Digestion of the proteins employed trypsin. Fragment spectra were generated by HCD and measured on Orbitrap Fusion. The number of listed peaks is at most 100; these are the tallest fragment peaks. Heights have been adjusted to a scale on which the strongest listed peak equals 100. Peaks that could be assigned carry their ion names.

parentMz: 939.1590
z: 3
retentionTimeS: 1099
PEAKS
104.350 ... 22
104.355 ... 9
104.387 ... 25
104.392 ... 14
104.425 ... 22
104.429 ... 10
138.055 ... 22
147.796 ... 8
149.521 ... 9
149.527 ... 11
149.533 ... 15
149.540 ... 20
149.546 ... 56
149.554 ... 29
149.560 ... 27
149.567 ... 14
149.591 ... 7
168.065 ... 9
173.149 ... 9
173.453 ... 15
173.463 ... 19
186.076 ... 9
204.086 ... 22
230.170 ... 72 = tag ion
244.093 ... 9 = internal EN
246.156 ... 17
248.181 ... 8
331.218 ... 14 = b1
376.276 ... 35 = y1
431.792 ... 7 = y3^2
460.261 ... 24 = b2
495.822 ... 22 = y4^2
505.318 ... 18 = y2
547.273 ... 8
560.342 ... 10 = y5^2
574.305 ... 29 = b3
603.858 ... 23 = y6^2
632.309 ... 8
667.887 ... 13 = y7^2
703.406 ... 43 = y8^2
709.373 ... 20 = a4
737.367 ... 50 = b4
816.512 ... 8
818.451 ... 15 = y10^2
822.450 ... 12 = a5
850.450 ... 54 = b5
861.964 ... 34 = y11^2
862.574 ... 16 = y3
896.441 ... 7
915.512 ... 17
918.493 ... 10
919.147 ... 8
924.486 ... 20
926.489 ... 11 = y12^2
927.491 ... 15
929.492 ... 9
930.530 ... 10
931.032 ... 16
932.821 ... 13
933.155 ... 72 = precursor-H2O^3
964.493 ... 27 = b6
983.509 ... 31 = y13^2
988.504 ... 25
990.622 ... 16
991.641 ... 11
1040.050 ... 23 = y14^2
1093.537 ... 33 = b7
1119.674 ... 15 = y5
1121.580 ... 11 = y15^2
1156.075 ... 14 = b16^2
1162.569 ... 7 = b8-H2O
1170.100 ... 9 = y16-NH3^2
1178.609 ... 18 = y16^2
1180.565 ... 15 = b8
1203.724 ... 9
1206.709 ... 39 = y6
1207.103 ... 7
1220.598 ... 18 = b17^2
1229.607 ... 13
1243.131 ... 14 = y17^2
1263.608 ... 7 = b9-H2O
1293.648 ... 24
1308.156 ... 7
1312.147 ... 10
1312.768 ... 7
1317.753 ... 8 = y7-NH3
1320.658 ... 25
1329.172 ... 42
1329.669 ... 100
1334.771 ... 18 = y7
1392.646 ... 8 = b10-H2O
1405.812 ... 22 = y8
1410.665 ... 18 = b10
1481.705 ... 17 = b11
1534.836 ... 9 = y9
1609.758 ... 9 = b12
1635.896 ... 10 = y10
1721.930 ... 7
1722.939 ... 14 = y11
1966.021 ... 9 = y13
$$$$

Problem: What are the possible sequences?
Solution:
1. [+229.1629]-TENYINESTEAQSEQK[+229.1629]EK[+229.1629] (prob. 0.99)

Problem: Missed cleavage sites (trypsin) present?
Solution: 1 found, after K16.

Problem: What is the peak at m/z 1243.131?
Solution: Peak at m/z 1243.131, assigned y17^2: the last 17 residues (ENYINESTEAQSEQKEK), charge 2+.

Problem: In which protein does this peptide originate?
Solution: Leucine-rich repeat-containing protein 37A3 (LRRC37A3, O60309), residues 1548 to 1565.